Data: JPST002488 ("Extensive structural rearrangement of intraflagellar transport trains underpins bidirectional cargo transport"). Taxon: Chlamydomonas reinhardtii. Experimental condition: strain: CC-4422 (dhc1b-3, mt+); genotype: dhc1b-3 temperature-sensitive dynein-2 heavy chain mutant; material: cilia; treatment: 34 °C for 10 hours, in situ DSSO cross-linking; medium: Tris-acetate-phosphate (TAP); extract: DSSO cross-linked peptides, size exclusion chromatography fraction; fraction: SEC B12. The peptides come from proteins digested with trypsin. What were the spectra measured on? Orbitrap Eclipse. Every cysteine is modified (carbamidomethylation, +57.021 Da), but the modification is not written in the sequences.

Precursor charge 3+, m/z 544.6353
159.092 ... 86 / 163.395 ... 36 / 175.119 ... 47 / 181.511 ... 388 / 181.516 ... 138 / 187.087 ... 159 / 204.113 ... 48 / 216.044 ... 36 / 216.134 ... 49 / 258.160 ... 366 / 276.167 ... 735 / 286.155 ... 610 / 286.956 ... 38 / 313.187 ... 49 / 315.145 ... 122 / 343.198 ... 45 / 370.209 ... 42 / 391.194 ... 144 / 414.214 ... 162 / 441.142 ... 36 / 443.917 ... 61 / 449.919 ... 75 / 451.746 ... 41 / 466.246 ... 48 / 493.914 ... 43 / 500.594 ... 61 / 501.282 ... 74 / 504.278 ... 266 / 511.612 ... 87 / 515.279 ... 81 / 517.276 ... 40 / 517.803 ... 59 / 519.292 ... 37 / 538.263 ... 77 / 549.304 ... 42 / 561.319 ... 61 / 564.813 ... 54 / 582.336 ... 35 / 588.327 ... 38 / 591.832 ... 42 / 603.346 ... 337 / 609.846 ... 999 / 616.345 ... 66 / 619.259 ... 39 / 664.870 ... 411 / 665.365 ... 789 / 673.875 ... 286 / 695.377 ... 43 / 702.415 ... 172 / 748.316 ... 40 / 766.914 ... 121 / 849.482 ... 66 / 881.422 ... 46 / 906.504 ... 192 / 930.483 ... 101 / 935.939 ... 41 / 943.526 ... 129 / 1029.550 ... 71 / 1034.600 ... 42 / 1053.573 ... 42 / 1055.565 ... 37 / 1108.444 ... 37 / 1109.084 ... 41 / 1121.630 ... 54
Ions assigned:
175.119,y1 +R
276.167,y2 +T
391.194,y3 +D
504.278,y4 +L
603.346,y5 +V
702.415,y6 +V
849.482,y7 +F
906.504,y8 +G
1034.600,y9 +K
517.803,y9^2
1121.630,y10 +S
561.319,y10^2
609.846,y11^2 +P
673.875,y12^2 +Q
766.914,y13^2 +W
511.612,y13^3
286.155,b2 +VW
414.214,b3 +Q
930.483,b8
1029.550,b9 +V
515.279,b9^2
564.813,b10^2 +V
343.198,y6-NH3^2
664.870,y12-H2O^2
665.365,y12-NH3^2
258.160,a2
216.134,int. SK
313.187,int. PSK
315.145,int. WQ
370.209,int. PSKG
517.276,int. PSKGF
616.345,int. PSKGFV
159.092,imm. W
Likeliest peptide: VWQPSKGFVVLDTR
Probability correct: 99%
Modified residues: none
Elemental formula: C76H118N20O20
Monoisotopic mass: 1630.8831 Da
Error: +0.6 ppm
From protein: Uncharacterized protein (CHLRE_05g243801v5, A0A2K3DSB2)
Location: 685-698
Species: Chlamydomonas reinhardtii
Precursor neutral mass: 1630.884 Da
Order taken from the database: none